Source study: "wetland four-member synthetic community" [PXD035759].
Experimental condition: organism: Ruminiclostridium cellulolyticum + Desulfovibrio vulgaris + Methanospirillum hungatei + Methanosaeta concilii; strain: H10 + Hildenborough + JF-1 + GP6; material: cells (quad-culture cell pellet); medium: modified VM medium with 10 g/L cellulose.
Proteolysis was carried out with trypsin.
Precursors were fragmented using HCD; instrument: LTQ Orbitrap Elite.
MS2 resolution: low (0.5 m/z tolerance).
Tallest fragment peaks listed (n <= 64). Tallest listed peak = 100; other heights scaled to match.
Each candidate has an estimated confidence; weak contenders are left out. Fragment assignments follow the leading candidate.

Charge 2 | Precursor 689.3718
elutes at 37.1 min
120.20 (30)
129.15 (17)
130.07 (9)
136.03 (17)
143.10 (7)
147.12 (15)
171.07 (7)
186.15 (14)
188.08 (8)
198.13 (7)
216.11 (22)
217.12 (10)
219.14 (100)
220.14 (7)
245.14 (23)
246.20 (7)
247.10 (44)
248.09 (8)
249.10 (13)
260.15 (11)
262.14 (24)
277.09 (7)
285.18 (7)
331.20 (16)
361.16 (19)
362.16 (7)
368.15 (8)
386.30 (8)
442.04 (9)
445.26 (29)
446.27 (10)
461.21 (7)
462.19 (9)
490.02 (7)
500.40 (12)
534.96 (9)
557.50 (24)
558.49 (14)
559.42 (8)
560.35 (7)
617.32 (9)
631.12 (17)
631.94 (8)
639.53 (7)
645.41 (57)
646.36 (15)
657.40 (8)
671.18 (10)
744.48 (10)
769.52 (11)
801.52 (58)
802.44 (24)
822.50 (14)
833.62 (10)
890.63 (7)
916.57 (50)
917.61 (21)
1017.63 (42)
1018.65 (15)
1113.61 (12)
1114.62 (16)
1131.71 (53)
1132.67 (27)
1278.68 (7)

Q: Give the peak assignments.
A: y1 +K = 147.12; y2 +L = 260.15; y3 +A = 331.20; y6 +SIN = 645.41; y7 +V = 744.48; y8 +G = 801.52; y9 +D = 916.57; y10 +T = 1017.63; y11 +N = 1131.71; y12 +F = 1278.68; b2 +VF = 247.10; b3 +N = 361.16; b4 +T = 462.19; y1-H2O = 129.15; y10-H2O^2 = 500.40; y11-H2O = 1113.61; y11-NH3 = 1114.62; y11-H2O^2 = 557.50; b6-NH3 = 617.32; a2 = 219.14; y4 or b4-NH3 = 445.26; immonium F = 120.20; y6 M+1 = 646.36; y8 M+1 = 802.44; y9 M+1 = 917.61; y10 M+1 = 1018.65; y11 M+1 = 1132.67

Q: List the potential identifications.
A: VFNTDGVSINALK
Confidence: confident

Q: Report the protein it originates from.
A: HYR domain-containing protein (Ccel_3197, B8I0G1, Ruminiclostridium cellulolyticum), residues 140 to 152.

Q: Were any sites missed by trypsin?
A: Missed sites: 0.